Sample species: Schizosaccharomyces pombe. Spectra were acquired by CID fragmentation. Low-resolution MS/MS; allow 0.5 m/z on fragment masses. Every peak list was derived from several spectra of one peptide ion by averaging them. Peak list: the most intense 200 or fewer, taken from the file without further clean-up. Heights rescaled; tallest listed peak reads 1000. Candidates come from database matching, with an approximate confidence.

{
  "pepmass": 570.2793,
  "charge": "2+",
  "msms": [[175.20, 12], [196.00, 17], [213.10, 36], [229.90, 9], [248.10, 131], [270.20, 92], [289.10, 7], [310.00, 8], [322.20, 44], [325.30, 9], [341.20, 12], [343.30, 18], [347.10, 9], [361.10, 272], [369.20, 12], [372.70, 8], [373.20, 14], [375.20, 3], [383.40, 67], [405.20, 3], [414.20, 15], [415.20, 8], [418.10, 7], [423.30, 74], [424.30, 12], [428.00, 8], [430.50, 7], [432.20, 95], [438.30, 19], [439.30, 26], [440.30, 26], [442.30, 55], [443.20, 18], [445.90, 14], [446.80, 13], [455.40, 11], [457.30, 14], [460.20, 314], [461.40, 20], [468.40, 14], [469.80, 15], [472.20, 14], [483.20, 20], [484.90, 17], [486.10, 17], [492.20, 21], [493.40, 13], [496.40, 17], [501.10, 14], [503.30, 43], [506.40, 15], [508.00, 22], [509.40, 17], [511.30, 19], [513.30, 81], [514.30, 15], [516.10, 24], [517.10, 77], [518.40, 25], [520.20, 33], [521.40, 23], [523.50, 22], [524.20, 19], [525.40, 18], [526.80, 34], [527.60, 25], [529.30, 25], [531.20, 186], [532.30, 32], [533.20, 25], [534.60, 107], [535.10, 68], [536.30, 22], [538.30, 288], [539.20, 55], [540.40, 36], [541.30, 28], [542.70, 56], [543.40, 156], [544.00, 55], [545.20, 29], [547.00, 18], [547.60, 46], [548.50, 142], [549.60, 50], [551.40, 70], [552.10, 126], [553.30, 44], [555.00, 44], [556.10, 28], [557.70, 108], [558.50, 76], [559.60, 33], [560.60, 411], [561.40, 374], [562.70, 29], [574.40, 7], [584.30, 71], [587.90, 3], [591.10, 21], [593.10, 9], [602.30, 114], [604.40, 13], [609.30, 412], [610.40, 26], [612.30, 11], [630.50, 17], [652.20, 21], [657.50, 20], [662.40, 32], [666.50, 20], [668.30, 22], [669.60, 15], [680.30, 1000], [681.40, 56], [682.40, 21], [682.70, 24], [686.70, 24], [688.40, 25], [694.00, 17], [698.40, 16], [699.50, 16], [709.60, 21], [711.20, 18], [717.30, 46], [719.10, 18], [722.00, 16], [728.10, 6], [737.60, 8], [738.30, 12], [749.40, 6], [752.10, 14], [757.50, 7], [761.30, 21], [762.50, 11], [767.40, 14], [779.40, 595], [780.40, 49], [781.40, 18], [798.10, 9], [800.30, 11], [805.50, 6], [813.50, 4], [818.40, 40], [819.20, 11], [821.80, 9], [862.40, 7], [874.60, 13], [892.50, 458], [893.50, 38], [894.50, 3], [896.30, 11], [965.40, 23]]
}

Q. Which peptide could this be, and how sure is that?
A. SC(+57.02)LVAADTFR
Confidence: 99%
Alternative assignments: none

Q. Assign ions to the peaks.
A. y6 (680.30), y7 (779.40), y8 (892.50), y5 (609.30), b4 (460.20), y4 (538.30), b3 (361.10), b5 (531.20), b2 (248.10), b6 (602.30), a4 (432.20), b5-H2O (513.30), y3 (423.30), b6-H2O (584.30), y6 isotope (681.40), b4-H2O (442.30), y4 isotope (539.20), y7 isotope (780.40), b7 (717.30), y2 (322.20), a5 (503.30), b8 (818.40), y8 isotope (893.50), b5 isotope (532.30), y6-H2O (662.40), y5 isotope (610.40), b9 (965.40), b4 isotope (461.40), b4-H2O isotope (443.20), b5-H2O isotope (514.30), y3 isotope (424.30)

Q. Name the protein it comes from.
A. Signal recognition particle subunit SRP54 (srp54, P21565), residues 132 to 141.

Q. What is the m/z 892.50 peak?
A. The identity of the m/z 892.50 peak is y8: the last 8 residues (LVAADTFR), charge 1+.

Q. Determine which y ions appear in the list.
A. y2, y3, y4, y5, y6, y7 and y8.

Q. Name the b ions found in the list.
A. b2, b3, b4, b5, b6, b7, b8 and b9.